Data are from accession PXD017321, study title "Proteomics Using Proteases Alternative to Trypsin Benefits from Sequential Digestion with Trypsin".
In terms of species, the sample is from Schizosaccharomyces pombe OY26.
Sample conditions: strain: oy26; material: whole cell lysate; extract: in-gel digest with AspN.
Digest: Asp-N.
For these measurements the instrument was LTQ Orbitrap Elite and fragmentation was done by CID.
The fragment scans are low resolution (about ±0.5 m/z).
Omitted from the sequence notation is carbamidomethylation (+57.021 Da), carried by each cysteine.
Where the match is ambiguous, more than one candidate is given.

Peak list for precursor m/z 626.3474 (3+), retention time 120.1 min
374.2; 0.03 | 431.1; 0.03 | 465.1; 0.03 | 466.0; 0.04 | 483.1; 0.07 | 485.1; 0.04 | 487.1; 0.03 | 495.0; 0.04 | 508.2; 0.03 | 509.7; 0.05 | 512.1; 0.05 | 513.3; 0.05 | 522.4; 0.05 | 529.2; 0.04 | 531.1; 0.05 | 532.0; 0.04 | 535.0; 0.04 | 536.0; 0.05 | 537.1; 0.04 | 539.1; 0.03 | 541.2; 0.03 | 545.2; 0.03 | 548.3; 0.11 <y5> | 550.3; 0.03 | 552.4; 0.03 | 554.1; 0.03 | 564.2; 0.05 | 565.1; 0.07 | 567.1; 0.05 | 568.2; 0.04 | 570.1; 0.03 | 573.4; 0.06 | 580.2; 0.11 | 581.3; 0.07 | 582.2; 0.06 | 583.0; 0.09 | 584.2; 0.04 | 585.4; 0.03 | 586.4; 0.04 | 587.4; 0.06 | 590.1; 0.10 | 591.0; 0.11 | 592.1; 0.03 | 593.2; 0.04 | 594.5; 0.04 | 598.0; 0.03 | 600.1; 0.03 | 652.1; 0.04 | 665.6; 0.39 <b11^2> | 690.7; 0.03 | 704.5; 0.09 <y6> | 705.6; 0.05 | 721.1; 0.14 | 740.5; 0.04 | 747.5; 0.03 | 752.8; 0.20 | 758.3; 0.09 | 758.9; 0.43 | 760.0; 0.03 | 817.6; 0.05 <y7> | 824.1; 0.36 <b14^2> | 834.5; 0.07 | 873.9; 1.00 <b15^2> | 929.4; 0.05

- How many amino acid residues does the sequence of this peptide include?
  Length: 16 residues.

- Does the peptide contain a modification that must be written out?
  No.

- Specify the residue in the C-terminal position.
  Leucine or isoleucine, i.e. L/I.

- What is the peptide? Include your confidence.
  DRVDNFLSLLRPYGVL
Confidence: high

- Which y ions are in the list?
  y5, y6 and y7.